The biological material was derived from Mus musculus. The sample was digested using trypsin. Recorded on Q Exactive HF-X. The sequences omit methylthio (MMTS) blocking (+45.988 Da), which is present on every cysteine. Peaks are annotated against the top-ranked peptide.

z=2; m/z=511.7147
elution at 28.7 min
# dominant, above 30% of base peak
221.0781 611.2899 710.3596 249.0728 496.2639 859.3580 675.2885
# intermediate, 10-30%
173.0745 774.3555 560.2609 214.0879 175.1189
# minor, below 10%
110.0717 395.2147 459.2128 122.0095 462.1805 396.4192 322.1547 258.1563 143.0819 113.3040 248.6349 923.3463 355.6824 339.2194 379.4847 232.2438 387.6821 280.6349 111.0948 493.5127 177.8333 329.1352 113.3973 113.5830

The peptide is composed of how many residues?
Its length is 8 residues.

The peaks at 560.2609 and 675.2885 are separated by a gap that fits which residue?
The spacing of 115.0276 matches aspartate (D), whose residue mass is 115.0269.

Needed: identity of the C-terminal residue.
R, arginine.

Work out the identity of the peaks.
- y1, 175.1189
- y2, 322.1547
- y3, 459.2128
- y4, 560.2609
- y4(2+), 280.6349
- y5, 675.2885
- y6, 774.3555
- y6(2+), 387.6821
- y7, 923.3463
- y7(2+), 462.1805
- b2, 249.0728
- y2-CH4SO, 258.1563
- y3-CH4SO, 395.2147
- y4-CH4SO, 496.2639
- y4-CH4SO(2+), 248.6349
- y5-CH4SO, 611.2899
- y6-CH4SO, 710.3596
- y6-CH4SO(2+), 355.6824
- y7-CH4SO, 859.3580
- a2, 221.0781
- imm(H), 110.0717

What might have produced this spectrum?
1. VCVDTHM[Oxidation]R (prob. 99%)